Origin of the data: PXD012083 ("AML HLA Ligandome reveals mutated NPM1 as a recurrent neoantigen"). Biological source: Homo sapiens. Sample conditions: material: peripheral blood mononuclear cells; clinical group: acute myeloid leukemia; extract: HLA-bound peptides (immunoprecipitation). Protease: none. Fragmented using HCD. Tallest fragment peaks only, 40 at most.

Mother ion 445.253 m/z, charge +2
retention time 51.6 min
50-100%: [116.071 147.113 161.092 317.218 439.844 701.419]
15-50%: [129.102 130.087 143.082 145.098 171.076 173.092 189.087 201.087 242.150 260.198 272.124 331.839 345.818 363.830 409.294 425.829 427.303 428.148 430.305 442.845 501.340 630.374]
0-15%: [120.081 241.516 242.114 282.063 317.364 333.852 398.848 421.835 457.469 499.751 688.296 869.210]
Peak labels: 317.22: y3, 161.09: a2, 701.42: y7, 147.11: y1, 501.34: y5, 272.12: int(AEA), 630.37: y6, 129.10: y1-H2O, 171.08: b2-H2O, 189.09: b2, 260.20: y2, 430.31: y4, 242.15: int(AIG), 130.09: y1-NH3, 242.11: b3-H2O
Peptide: STAEAIGLK
Conf.: confident, 99%
Formula: C38H68N10O14 | Intensity explained: 48% | Cleavages seen: 7 of 8 | Observed mass: 888.491 Da | Order not fixed by the main ion series: S1-T2